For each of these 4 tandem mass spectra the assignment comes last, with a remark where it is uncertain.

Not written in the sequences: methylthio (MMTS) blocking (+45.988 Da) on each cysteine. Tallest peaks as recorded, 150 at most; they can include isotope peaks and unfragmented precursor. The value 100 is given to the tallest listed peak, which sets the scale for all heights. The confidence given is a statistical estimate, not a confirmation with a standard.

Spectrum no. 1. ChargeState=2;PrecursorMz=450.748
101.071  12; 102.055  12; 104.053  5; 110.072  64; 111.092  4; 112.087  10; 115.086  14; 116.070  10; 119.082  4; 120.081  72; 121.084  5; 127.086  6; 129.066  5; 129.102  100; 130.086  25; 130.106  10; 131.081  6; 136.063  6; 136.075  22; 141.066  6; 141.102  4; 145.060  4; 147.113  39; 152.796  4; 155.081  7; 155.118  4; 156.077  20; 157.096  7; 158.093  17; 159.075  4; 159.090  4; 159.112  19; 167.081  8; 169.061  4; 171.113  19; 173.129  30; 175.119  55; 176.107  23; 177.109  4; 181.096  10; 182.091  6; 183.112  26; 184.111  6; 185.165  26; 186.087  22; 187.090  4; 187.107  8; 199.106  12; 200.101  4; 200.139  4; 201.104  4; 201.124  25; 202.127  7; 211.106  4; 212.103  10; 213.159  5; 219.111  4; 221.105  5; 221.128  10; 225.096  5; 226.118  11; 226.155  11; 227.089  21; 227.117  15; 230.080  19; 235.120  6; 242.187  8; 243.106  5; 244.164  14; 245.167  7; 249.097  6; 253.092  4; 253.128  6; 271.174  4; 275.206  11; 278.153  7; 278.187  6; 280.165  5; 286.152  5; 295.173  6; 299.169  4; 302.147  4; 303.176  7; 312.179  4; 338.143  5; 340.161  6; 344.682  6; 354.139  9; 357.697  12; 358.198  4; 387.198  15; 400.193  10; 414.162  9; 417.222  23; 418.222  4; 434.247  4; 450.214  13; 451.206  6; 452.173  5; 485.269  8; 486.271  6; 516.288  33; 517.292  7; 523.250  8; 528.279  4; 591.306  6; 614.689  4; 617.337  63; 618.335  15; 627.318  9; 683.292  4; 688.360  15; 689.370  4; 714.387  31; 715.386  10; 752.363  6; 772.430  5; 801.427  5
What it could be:
#1 VSPTVNQR, 99%
Backbone bonds with an ion: 7 of 7 | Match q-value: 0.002 | Protein: Lanosterol 14-alpha demethylase (CYP51A1, Q16850) | Protein positions: 409-416 | Order not fixed by the main ion series: none
Assigned peaks:
ion	m/z
imm(Q)	101.071
imm(R-NH3)	112.087
y1-NH3	158.093
a2	159.112
y1	175.119
b2	187.107
y2-NH3	286.152
y2	303.176
y6++	357.697
y6++ isotope	358.198
y3-NH3	400.193
y3	417.222
y3 isotope	418.222
y4	516.288
y4 isotope	517.292
y5	617.337
y5 isotope	618.335
y6	714.387
y6 isotope	715.386
y7	801.427

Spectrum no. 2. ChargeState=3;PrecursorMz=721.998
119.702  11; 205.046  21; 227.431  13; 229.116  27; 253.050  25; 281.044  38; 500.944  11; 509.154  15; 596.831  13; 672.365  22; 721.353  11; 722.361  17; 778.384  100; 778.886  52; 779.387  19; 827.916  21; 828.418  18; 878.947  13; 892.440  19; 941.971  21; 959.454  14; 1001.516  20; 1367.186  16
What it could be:
#1 CMVEVPQELETSTGHSLEK as its M+1 isotope, 60%
Assigned peaks:
ion	m/z
VE internal	229.116
a2	253.050
b2	281.044
b4	509.154
y14++	778.384
y14++ isotope	778.886
y14++ 2nd isotope	779.387
y15++	827.916
y15++ isotope	828.418
y16++	892.440
y17++	941.971

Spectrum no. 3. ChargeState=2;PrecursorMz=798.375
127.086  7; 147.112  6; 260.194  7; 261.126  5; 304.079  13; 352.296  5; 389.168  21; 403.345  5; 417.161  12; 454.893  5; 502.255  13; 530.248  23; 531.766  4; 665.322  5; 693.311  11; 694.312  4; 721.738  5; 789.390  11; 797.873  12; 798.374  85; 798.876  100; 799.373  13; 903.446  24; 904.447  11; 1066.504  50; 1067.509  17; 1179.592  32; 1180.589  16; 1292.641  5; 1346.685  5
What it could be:
#1 GPCIIYNEDN[Deamidated]GIIK, 90%
Backbone bonds with an ion: 7 of 13 | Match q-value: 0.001 | Protein: Large ribosomal subunit protein uL4 (RPL4, P36578) | Protein positions: 206-219 | Order not fixed by the main ion series: G1-C3, E8-I12
Assigned peaks:
ion	m/z
a2	127.086
y1	147.112
y2	260.194
b3	304.079
a4	389.168
b4	417.161
a5	502.255
b5	530.248
b6	693.311
b6 isotope	694.312
y7	789.390
p++	798.374
p++ isotope	798.876
p++ 2nd isotope	799.373
y8	903.446
y8 isotope	904.447
y9	1066.504
y9 isotope	1067.509
y10	1179.592
y10 isotope	1180.589

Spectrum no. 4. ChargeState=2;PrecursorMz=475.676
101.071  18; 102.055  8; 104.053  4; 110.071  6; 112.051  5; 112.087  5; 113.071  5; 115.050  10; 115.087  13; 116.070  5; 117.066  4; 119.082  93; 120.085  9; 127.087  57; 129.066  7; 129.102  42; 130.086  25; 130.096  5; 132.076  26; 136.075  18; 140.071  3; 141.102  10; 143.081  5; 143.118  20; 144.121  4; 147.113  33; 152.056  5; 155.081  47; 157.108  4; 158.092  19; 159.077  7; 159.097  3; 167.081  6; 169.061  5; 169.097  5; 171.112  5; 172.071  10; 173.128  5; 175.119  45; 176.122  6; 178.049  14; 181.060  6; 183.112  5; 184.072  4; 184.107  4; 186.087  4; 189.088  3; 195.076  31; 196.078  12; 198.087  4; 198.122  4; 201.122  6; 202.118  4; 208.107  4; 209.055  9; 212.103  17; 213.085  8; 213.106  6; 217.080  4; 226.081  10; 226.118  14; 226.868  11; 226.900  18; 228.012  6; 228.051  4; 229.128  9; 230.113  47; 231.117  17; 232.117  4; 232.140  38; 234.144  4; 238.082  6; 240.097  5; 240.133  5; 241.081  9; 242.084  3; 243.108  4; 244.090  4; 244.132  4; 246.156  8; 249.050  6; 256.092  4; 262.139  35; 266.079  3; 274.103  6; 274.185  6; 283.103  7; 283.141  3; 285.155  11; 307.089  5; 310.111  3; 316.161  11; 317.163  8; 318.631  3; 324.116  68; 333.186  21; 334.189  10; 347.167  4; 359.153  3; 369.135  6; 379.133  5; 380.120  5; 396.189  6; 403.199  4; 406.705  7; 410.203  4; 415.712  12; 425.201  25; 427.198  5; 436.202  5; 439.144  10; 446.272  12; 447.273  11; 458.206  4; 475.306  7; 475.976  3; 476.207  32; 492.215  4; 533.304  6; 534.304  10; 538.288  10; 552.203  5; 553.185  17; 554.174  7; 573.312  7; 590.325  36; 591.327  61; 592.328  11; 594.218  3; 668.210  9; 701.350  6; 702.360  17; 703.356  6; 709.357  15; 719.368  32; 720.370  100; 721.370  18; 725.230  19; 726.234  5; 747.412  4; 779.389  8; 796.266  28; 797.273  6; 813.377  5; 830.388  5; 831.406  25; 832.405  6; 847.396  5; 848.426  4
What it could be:
#1 GPAGN[Deamidated]NDCR, 90%
#2 GPAGNN[Deamidated]DCR, 10%
Same sequence; the site is what is uncertain.
Backbone bonds with an ion: 7 of 8 | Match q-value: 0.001 | Protein: Serine/arginine-rich splicing factor 1 (SRSF1, Q07955) | Protein positions: 9-17 | Order not fixed by the main ion series: G1-P2
Assigned peaks, taking the likeliest candidate:
ion	m/z
imm(R-NH3)	112.087
a2	127.087
b2	155.081
y1-H2O	157.108
y1-NH3	158.092
y1-NH3 isotope	159.097
y1	175.119
y1 isotope	176.122
a3	198.122
b3-H2O	208.107
b3	226.118
AGN[Deamidated] internal	244.090
b4	283.141
y2-NH3	307.089
y2	324.116
y3	439.144
y4	553.185
y5	668.210
y6	725.230
y6 isotope	726.234
y7	796.266
y7 isotope	797.273

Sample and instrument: Sample species: Homo sapiens. The study introduces a peroxisome-targeted 3XHA epitope tag (PEROXO-Tag) and an anti-HA immunoprecipitation workflow for rapid isolation of peroxisomes from HEK293T cells, characterised by proteomics. Recorded for this sample: strain: HEK293T; material: whole-cell lysate; extract: none (whole-cell digest); pool: Control-PEROXO and HA-PEROXO cells combined, high pH fractionated. The peptides result from digestion with trypsin. Data were collected on Q Exactive HF-X.